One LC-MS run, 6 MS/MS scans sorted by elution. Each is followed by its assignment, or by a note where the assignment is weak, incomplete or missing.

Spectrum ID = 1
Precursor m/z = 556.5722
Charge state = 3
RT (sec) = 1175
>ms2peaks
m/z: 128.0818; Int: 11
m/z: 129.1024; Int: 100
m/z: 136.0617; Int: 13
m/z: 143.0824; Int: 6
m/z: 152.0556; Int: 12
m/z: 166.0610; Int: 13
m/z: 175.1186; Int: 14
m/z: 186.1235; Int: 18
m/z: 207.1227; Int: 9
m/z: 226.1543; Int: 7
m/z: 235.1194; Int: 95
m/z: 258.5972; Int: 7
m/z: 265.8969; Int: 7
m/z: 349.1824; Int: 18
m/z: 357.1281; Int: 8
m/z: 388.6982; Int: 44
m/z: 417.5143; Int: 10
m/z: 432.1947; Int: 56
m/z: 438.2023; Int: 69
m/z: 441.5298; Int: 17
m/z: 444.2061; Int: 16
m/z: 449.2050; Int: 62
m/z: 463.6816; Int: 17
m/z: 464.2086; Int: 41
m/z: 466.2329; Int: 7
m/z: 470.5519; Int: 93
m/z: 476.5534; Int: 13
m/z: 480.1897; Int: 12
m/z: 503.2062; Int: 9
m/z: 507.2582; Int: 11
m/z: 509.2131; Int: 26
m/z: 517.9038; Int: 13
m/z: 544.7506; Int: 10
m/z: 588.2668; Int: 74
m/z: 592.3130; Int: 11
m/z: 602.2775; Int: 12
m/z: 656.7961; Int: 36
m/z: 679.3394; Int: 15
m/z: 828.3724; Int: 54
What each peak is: 175.1186 -> y1 | 349.1824 -> y3 | 464.2086 -> y4 | 592.3130 -> y5 | 679.3394 -> y6 | 388.6982 -> y7²⁺ | 509.2131 -> y14³⁺ | 143.0824 -> b2 | 463.6816 -> y8-NH3²⁺
Proposed sequence: AAPHSSSSS[Phospho]PSKDSSR [0.35] or AAPHS[Phospho]SSSSPSKDSSR [0.15] or AAPHSS[Phospho]SSSPSKDSSR [0.10] or AAPHSSS[Phospho]SSPSKDSSR [0.10]

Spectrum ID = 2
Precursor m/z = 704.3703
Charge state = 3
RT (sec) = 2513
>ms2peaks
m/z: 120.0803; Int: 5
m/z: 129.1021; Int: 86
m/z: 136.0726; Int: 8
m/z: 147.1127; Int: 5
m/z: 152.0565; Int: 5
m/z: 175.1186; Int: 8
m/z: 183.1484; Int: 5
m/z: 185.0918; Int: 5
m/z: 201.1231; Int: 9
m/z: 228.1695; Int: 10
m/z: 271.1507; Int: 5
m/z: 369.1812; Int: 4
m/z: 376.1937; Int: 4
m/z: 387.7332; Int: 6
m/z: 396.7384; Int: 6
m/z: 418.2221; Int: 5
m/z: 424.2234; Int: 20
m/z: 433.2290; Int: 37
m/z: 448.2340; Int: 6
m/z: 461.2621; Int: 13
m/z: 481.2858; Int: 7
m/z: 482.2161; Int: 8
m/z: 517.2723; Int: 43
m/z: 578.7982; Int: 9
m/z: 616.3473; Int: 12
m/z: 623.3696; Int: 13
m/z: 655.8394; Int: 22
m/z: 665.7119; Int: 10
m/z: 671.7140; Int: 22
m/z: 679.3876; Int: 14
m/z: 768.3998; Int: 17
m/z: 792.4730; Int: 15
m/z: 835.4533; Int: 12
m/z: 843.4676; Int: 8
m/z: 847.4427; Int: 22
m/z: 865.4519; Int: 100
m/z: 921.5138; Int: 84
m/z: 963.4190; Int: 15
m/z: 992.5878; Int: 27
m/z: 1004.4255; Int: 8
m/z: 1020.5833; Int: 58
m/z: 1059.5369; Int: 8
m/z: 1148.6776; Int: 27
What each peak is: 147.1127 -> y1 | 963.4190 -> y8 | 482.2161 -> y8²⁺ | 271.1507 -> b3 | 481.2858 -> b5 | 679.3876 -> b7 | 792.4730 -> b8 | 396.7384 -> b8²⁺ | 921.5138 -> b9 | 461.2621 -> b9²⁺ | 1020.5833 -> b10 | 1148.6776 -> b11 | 623.3696 -> b12²⁺ | 129.1021 -> y1-H2O | 768.3998 -> y7-H3PO4 | 865.4519 -> y8-H3PO4 | 433.2290 -> y8-H3PO4²⁺ | 387.7332 -> b8-H2O²⁺ | 992.5878 -> a10 | 671.7140 -> prec-H3PO4³⁺ | 185.0918 -> int(PS) | 228.1695 -> int(VK)
Proposed sequence: GGRPLPTLEVKPPDRPSS[Phospho]K [0.60] or GGRPLPTLEVKPPDRPS[Phospho]SK [0.40]
From protein: Splicing factor, suppressor of white-apricot homolog (SFSWAP, Q12872)

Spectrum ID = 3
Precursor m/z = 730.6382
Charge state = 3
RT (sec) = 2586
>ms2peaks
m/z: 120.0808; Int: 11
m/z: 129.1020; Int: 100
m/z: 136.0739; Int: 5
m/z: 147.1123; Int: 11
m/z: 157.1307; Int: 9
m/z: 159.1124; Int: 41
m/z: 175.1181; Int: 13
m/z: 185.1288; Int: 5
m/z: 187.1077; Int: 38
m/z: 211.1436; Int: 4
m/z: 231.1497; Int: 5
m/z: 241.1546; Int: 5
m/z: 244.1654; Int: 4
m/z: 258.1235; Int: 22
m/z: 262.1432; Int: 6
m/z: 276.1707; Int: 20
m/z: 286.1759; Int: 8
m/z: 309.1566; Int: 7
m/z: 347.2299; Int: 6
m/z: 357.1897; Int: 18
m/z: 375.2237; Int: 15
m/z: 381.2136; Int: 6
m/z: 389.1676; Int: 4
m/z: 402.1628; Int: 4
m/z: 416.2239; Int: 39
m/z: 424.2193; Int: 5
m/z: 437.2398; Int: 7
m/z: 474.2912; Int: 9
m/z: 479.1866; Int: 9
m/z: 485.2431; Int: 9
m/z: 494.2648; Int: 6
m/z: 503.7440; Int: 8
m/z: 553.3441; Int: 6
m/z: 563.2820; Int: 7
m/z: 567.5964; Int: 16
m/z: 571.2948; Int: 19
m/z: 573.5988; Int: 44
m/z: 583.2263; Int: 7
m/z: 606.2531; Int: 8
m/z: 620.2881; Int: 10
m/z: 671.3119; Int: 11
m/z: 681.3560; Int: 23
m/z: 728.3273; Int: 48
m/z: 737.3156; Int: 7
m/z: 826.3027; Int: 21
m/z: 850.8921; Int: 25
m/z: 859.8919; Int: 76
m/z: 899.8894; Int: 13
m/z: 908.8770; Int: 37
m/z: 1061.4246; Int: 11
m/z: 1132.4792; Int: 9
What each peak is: 175.1181 -> y1 | 416.2239 -> y4 | 583.2263 -> y5 | 826.3027 -> y8 | 479.1866 -> y9²⁺ | 187.1077 -> b2 | 286.1759 -> b3 | 485.2431 -> y5-H3PO4 | 671.3119 -> y7-H3PO4 | 728.3273 -> y8-H3PO4 | 1061.4246 -> y11-H3PO4 | 1132.4792 -> y12-H3PO4 | 159.1124 -> a2 | 389.1676 -> int(SSVD) | 402.1628 -> int(DSAQ)
Proposed sequence: SVVSSVDSAQASDMGGES[Phospho]PGSR [0.90]
Calculated monoisotopic mass: 2188.8944 Da; From protein: Lipopolysaccharide-responsive and beige-like anchor protein (LRBA, P50851); Specificity: one end was not made by the enzyme

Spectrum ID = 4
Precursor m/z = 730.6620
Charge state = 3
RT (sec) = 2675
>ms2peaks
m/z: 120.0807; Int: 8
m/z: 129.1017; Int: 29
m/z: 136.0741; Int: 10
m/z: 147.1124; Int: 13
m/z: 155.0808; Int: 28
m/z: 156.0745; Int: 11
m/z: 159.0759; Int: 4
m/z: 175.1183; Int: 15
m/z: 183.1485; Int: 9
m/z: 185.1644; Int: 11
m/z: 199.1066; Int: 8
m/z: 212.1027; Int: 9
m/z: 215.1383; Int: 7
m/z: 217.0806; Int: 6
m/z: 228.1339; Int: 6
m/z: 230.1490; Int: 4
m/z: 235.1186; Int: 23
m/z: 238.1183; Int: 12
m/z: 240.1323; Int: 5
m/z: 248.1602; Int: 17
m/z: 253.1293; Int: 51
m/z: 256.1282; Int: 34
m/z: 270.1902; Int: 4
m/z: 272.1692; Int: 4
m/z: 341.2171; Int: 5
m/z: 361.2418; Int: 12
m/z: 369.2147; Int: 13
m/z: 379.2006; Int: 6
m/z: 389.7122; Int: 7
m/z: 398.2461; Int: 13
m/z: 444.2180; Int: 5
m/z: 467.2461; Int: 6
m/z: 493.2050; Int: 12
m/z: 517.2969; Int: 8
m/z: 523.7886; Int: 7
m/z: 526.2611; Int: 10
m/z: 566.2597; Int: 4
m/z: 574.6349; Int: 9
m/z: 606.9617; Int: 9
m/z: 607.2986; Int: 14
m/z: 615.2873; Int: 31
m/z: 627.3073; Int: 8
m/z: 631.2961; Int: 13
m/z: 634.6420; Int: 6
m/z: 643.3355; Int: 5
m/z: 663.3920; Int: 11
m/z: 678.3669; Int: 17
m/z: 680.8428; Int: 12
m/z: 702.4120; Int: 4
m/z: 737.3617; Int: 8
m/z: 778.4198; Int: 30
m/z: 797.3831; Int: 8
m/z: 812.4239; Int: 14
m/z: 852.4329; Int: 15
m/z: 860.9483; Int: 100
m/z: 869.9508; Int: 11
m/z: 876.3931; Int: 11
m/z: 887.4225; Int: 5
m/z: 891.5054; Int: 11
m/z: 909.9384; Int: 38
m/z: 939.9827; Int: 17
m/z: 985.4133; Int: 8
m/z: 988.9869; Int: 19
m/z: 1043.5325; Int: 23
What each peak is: 156.0745 -> y1 | 253.1293 -> y2 | 526.2611 -> y5 | 627.3073 -> y6 | 985.4133 -> y9 | 493.2050 -> y9²⁺ | 270.1902 -> b2 | 398.2461 -> b3 | 248.1602 -> b4²⁺ | 876.3931 -> b7 | 235.1186 -> y2-H2O | 737.3617 -> y7-H2O | 663.3920 -> b6-H3PO4 | 778.4198 -> b7-H3PO4 | 389.7122 -> b7-H3PO4²⁺ | 891.5054 -> b8-H3PO4
Proposed sequence: IRQPS[Phospho]VDLTDDDQTSSVPH [0.99]
Calculated monoisotopic mass: 2188.9638 Da; From protein: Centrosomal protein of 170 kDa (CEP170, Q5SW79); Specificity: one end was not made by the enzyme

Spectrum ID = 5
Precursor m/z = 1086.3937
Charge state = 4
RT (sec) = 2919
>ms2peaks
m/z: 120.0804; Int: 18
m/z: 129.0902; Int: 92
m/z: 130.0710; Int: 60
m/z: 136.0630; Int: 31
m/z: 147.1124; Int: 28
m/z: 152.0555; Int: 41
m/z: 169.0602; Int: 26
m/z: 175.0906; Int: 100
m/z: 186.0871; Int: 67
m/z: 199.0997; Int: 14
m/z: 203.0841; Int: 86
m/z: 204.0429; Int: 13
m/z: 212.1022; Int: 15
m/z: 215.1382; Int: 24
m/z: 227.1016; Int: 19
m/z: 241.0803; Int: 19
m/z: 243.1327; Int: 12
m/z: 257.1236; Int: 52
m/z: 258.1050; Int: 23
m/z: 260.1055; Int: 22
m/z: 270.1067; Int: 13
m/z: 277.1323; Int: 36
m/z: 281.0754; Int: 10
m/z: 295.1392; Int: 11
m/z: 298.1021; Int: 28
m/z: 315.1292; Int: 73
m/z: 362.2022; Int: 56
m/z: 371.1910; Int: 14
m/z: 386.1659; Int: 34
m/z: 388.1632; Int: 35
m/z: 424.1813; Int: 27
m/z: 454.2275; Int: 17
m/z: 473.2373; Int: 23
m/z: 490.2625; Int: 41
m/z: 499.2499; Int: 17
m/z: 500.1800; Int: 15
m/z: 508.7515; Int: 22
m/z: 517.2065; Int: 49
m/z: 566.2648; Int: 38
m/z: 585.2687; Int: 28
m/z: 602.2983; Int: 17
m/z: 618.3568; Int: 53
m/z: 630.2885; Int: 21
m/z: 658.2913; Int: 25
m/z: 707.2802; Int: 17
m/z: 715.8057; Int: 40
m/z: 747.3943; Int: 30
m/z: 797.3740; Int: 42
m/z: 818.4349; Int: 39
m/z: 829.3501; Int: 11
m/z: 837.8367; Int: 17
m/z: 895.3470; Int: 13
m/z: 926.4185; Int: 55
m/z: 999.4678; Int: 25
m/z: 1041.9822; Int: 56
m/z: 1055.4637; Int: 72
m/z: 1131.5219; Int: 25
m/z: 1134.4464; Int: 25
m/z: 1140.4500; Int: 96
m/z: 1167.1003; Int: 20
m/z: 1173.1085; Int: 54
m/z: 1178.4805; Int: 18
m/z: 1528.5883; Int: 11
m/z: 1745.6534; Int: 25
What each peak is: 147.1124 -> y1 | 362.2022 -> y3 | 490.2625 -> y4 | 618.3568 -> y5 | 747.3943 -> y6 | 818.4349 -> y7 | 203.0841 -> b2 | 260.1055 -> b3 | 388.1632 -> b4 | 517.2065 -> b5 | 630.2885 -> b6 | 473.2373 -> y4-NH3 | 508.7515 -> y9-H3PO4²⁺ | 1131.5219 -> y10-H3PO4 | 566.2648 -> y10-H3PO4²⁺ | 707.2802 -> y12-H3PO4²⁺ | 1528.5883 -> y13-H3PO4 | 500.1800 -> b5-NH3 | 175.0906 -> a2 | 602.2983 -> a6 | 257.1236 -> int(AGQ) | 315.1292 -> int(GQE) | 371.1910 -> int(QEI) | 386.1659 -> int(AGQE) | 120.0804 -> imm F
Proposed sequence: MAGQEIPEEGREVEEFS[Phospho]EDDDEDDS[Phospho]DDS[Phospho]EAEKQSQK [0.70]

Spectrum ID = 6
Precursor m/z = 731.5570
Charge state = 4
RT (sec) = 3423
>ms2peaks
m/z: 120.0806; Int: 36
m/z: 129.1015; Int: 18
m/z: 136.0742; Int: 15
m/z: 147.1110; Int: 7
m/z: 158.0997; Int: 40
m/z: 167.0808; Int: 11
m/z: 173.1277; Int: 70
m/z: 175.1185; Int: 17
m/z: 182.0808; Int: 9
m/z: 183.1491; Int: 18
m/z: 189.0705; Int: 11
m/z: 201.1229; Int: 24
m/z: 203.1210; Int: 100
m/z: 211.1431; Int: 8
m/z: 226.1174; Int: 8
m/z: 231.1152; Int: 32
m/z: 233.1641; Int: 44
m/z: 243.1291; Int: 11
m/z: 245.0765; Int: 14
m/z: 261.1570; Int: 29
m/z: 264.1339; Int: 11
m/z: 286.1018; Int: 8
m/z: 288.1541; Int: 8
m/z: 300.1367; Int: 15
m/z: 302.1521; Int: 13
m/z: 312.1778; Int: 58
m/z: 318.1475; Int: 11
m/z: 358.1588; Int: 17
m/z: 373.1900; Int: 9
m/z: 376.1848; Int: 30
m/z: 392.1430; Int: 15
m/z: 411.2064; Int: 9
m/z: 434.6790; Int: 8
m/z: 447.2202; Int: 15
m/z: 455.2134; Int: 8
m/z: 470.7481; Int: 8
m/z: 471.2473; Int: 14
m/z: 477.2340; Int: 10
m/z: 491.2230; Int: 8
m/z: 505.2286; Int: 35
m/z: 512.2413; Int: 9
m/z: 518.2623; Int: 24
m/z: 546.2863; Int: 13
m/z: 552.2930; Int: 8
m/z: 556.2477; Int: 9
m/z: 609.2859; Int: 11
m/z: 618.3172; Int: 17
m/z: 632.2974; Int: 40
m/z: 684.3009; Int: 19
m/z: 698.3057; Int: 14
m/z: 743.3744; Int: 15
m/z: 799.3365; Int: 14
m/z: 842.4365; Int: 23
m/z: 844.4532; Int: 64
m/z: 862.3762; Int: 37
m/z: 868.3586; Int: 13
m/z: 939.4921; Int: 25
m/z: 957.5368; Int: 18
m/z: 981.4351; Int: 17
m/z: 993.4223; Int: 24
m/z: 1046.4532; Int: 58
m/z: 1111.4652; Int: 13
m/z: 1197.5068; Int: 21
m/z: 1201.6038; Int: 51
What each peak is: 175.1185 -> y1 | 312.1778 -> y2 | 556.2477 -> y4 | 684.3009 -> y5 | 799.3365 -> y6 | 231.1152 -> b2 | 318.1475 -> b3 | 518.2623 -> b5 | 868.3586 -> y7-H3PO4 | 434.6790 -> y7-H3PO4²⁺ | 981.4351 -> y8-H3PO4 | 491.2230 -> y8-H3PO4²⁺ | 1046.4532 -> y18-H3PO4²⁺ | 300.1367 -> b3-H2O | 1111.4652 -> b20-H2O²⁺ | 203.1210 -> a2 | 288.1541 -> int(SIS) | 552.2930 -> int(PFGHL) | 120.0806 -> imm F
Proposed sequence: MVSISSEPFGHLVDDDDIS[Phospho]DQEDHR [0.90]
Calculated monoisotopic mass: 2922.2015 Da; From protein: EARP and GARP complex-interacting protein 1 (EIPR1, Q53HC9); Specificity: one end was not made by the enzyme

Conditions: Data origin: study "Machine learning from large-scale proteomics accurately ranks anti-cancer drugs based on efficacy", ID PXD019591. Sample origin: Homo sapiens. Protein cleavage by trypsin. Run on Q Exactive Plus.